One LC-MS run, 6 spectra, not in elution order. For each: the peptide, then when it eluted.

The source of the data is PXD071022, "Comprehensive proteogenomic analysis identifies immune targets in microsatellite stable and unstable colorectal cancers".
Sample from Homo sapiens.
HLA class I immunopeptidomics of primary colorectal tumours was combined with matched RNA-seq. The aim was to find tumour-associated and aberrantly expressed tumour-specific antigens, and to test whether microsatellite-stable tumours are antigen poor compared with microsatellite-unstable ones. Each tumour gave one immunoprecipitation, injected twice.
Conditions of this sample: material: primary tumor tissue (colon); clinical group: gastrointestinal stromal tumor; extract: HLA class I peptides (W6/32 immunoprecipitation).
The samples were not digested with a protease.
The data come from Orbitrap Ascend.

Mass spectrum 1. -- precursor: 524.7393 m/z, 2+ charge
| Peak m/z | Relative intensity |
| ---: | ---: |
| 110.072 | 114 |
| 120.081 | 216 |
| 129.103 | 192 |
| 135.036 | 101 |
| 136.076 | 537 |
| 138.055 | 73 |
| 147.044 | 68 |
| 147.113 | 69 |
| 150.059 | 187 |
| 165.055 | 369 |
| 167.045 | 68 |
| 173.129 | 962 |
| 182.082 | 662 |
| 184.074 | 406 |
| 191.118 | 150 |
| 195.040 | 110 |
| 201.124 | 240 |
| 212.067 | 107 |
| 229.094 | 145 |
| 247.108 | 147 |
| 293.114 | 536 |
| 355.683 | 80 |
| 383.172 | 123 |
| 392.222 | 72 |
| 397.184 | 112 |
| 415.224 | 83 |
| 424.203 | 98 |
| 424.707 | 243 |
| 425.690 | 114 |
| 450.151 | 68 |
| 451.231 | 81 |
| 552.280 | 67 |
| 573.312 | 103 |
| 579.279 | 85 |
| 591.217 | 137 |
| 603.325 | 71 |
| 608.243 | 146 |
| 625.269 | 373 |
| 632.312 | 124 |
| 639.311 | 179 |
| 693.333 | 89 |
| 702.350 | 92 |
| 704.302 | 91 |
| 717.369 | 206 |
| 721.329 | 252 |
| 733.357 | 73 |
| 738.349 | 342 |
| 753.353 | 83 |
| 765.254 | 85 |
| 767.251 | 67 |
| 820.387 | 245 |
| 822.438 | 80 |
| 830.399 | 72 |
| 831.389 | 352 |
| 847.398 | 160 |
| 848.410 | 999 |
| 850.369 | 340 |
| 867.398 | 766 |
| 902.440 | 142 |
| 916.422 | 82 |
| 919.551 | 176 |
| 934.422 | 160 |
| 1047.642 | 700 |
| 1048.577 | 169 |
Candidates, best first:
* NNSTHALEY | secure, 99%
Fragment ions: y1 = 182.082, y3 = 424.203, y5 = 632.312, y6 = 733.357, y7 = 820.387, y8 = 934.422, b2 = 229.094, b6 = 625.269, b7 = 738.349, b8 = 867.398, y2-H2O = 293.114, y8-H2O = 916.422, b2-NH3 = 212.067, b6-NH3 = 608.243, b7-NH3 = 721.329, b8-NH3 = 850.369, b8-NH3++ = 425.690, internal-STHA = 397.184, internal-HALE = 451.231, imm H = 110.072, imm Y = 136.076
Elution time: 38.2 minutes

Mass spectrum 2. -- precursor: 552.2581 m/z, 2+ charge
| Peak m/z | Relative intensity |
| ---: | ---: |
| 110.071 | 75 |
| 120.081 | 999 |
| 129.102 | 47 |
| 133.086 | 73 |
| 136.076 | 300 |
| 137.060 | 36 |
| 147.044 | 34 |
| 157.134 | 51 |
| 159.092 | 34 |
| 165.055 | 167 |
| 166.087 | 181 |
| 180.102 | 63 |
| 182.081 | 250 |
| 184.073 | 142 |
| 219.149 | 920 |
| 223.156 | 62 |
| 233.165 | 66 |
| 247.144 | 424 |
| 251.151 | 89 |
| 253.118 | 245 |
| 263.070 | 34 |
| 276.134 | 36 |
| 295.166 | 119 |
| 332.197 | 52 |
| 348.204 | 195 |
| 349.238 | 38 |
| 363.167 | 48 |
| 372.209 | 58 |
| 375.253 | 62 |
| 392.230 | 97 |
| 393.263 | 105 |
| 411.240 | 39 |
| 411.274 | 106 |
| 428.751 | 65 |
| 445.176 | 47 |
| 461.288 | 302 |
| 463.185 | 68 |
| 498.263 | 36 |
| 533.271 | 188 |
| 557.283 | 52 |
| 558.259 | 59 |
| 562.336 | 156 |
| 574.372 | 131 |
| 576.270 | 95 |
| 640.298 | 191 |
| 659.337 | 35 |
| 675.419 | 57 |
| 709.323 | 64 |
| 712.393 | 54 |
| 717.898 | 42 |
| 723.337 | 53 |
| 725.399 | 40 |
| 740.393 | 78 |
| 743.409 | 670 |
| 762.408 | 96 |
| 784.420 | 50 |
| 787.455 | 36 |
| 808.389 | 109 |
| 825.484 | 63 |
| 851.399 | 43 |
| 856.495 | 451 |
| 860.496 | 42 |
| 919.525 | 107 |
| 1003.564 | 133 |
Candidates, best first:
* IM[Oxidation]DSLFQSF | secure, 99%
Fragment ions: y1 = 166.087, y2 = 253.118, b4 = 463.185, b5 = 576.270, b6 = 723.337, b7 = 851.399, y3-H2O = 363.167, b4-H2O = 445.176, b5-H2O = 558.259, b6-CH4SO = 659.337, imm F = 120.081
Probably mixed in: VFLPIHITY [z=2] - y1 = 182.081, b2 = 247.144, y4 = 533.271, y6 = 743.409, y7 = 856.495, y8 = 1003.564
Elution time: 109.0 minutes

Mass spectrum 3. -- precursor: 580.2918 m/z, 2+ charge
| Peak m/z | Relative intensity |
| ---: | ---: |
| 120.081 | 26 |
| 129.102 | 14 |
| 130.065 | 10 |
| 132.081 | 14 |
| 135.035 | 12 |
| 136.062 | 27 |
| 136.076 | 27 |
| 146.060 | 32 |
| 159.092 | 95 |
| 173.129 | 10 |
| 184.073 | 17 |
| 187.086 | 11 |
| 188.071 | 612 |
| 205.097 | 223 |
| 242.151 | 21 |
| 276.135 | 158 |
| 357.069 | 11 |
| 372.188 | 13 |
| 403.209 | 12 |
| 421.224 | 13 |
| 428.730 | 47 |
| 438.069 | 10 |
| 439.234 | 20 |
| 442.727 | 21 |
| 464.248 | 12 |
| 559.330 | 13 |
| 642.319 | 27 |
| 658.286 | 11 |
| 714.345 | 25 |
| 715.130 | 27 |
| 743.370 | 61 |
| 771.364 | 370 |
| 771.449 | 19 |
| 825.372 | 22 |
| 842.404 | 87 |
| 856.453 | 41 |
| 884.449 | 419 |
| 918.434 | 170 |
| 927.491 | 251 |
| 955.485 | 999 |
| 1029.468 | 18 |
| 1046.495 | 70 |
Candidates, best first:
* IQERDELAW | secure, 99%
Fragment ions: y1 = 205.097, y2 = 276.135, y7 = 918.434, y8 = 1046.495, b2 = 242.151, b5 = 642.319, b6 = 771.364, b7 = 884.449, b7++ = 442.727, b8 = 955.485, y1-H2O = 187.086, y8-NH3 = 1029.468, a6 = 743.370, a7 = 856.453, a8 = 927.491, imm W = 159.092
Elution time: 73.3 minutes

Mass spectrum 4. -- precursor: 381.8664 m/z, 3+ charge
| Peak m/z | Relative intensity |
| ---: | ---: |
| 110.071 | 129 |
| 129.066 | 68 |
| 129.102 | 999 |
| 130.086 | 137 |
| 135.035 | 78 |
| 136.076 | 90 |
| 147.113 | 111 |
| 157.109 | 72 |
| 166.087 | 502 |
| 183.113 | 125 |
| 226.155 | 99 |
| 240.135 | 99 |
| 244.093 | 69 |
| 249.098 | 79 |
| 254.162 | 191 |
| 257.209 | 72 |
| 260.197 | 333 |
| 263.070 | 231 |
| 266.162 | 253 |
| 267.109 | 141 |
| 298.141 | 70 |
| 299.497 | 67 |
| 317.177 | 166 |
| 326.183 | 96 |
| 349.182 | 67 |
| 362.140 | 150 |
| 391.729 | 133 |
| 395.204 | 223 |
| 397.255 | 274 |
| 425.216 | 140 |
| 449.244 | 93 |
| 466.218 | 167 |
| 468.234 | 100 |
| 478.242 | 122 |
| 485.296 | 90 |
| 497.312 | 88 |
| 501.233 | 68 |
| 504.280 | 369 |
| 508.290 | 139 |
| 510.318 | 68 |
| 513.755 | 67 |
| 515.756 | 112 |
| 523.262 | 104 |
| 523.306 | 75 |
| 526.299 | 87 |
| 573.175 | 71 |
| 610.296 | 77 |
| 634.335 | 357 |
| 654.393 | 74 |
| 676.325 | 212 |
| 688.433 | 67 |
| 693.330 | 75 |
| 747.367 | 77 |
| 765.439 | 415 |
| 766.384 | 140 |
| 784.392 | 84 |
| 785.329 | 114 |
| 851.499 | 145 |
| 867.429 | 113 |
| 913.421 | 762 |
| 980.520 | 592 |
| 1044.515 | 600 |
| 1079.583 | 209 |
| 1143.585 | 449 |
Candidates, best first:
* VM[Oxidation]DQKEHKL | secure, 99%
Fragment ions: y2 = 260.197, y3 = 397.255, y4 = 526.299, y5 = 654.393, y6++ = 391.729, y7++ = 449.244, y8 = 1044.515, b3 = 362.140, y4-H2O = 508.290, y8-CH4SO = 980.520, y8-H2O++ = 513.755, b2-CH4SO = 183.113, b3-CH4SO = 298.141, precursor = 1143.585, internal-KEH = 395.204, internal-DQKE = 501.233, internal-QKEH = 523.262, imm H = 110.071
Elution time: 11.3 minutes

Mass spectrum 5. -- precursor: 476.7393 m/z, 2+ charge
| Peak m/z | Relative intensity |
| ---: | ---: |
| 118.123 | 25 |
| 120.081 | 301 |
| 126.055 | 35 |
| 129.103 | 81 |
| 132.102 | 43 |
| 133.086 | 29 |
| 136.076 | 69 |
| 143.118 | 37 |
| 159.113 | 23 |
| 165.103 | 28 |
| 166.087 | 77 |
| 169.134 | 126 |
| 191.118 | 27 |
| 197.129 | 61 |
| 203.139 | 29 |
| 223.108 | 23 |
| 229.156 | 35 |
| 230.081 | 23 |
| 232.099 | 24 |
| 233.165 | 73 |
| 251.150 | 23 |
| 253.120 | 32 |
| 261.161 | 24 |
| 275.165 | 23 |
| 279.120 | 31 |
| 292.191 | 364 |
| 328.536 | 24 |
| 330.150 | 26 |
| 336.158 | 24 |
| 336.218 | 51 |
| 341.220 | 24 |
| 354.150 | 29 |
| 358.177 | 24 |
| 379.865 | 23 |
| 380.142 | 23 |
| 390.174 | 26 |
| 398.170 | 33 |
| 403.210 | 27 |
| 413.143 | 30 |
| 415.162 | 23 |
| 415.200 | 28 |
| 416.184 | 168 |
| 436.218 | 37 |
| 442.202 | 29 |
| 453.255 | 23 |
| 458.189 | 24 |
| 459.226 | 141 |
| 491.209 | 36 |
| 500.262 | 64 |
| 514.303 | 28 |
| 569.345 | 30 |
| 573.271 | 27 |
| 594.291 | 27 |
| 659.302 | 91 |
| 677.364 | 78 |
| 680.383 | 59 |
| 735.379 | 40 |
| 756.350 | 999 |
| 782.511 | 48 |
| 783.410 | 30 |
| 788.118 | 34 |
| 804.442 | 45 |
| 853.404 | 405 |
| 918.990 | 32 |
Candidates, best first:
* VPPPAHMGF | secure, 99%
Fragment ions: y1 = 166.087, y2 = 223.108, y3 = 354.150, y4 = 491.209, y6 = 659.302, y6++ = 330.150, y7 = 756.350, y8 = 853.404, b2 = 197.129, a2 = 169.134, internal-PPAH = 403.210, internal-PPPAH = 500.262, imm F = 120.081
Elution time: 61.5 minutes

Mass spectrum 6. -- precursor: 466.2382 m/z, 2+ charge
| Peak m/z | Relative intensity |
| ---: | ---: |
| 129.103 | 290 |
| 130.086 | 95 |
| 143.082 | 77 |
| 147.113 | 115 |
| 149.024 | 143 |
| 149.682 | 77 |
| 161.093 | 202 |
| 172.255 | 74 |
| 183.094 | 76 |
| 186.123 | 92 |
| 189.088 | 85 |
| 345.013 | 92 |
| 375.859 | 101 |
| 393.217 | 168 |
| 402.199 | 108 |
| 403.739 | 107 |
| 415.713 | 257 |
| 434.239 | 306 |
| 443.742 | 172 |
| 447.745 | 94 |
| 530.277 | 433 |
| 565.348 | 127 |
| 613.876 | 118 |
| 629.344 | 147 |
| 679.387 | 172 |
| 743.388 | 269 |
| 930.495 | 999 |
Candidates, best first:
* TSNVHM[Oxidation]VK | secure, 99%
Fragment ions: y1 = 147.113, y3 = 393.217, y4 = 530.277, y5 = 629.344, y6 = 743.388, y7++ = 415.713, b2 = 189.088, b4 = 402.199, y1-H2O = 129.103, y1-NH3 = 130.086, y5-CH4SO = 565.348, y6-CH4SO = 679.387, a2 = 161.093, precursor-CH4SO++ = 434.239
Elution time: 9.5 minutes